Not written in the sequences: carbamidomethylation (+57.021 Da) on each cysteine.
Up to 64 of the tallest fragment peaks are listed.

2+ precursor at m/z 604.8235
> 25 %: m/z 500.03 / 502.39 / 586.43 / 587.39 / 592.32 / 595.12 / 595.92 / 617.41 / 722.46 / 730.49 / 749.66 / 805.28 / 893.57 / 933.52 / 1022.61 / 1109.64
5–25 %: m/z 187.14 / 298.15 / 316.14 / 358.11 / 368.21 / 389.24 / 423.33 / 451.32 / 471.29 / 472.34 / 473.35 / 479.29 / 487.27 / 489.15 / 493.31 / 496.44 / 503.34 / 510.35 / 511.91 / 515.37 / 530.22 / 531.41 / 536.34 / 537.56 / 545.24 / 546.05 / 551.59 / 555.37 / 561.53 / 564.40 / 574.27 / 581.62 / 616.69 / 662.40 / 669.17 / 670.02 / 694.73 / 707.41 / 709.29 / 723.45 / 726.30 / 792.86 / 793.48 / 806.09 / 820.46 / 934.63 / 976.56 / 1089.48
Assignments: y3 at 389.24, y4 at 502.39, y5 at 617.41, y6 at 730.49, y7 at 893.57, y8 at 1022.61, y8++ at 511.91, y9 at 1109.64, y9++ at 555.37, b2 at 187.14, b3 at 316.14, b4 at 479.29, b5 at 592.32, b6 at 707.41, b7 at 820.46, b8 at 933.52, b3-H2O at 298.15, b5-H2O at 574.27, a4 at 451.32, a5 at 564.40, prec-H2O++ at 595.92, y4 isotope at 503.34, b8 isotope at 934.63
Peptide call: VSEYLDLLEK
Confidence in the match: 0.99
Other candidates: n/a
Modified residues: none; Calculated monoisotopic mass: 1207.6336 Da; Error: -1.0 ppm; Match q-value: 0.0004; Protein match: Uncharacterized protein YezA (yezA, O31505); Location: 26-35; Observed mass: 1207.632 Da; Order not fixed by the main ion series: E9-K10

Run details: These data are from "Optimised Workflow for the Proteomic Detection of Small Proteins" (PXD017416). Material from Bacillus subtilis subsp. subtilis str. 168 was analysed. Sample conditions: strain: 168 trp+; material: cells (intracellular proteins); extract: Lys-C digest; method: LTQ Orbitrap Elite, CID. Fragmentation was carried out by CID. Fragment masses are of low resolution, good to about 0.5 m/z.